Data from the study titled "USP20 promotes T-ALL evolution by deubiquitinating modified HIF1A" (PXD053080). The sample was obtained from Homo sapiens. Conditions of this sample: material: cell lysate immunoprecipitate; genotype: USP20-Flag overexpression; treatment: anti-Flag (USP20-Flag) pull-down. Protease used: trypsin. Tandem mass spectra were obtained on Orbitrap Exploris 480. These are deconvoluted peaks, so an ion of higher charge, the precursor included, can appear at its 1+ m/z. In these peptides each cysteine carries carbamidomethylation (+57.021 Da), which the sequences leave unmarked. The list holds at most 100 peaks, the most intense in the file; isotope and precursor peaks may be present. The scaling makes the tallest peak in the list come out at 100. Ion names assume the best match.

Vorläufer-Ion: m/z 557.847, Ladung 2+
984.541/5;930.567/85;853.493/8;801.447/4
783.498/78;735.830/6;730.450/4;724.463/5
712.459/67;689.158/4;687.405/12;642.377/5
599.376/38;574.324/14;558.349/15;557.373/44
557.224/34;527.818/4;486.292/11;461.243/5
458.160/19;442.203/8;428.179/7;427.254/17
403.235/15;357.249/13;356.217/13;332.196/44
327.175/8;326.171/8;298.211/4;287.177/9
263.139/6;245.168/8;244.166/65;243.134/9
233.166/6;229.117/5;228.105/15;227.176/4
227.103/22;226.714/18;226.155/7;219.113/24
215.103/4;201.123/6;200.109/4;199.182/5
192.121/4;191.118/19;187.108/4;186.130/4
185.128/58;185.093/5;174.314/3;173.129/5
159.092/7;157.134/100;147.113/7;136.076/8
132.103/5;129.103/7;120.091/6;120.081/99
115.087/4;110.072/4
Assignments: {"120.08": "F immonium", "129.10": "y1-H2O", "147.11": "y1", "157.13": "a2", "185.13": "b2", "186.13": "b2 M+1", "191.12": "FA-CO internal", "192.12": "FA-CO internal M+1", "199.18": "LL-CO internal", "219.11": "FA internal", "226.16": "y2-H2O", "227.18": "LL internal", "243.13": "LE internal", "244.17": "y2", "245.17": "y2 M+1", "298.21": "ALL internal", "332.20": "b3", "356.22": "LLE internal", "357.25": "y3", "403.24": "b4", "427.25": "ALLE internal", "486.29": "y4", "599.38": "y5", "712.46": "y6", "783.50": "y7", "930.57": "y8"}
Potential peptides:
* ALFALLEIPK (prob. 0.99)
PTMs: none | Formula: C55H91N11O13 | Calculated monoisotopic mass: 1113.6798 Da | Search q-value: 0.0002 | From protein: Protein furry homolog-like (FRYL, O94915) | Protein positions: 715-724 | Species: Homo sapiens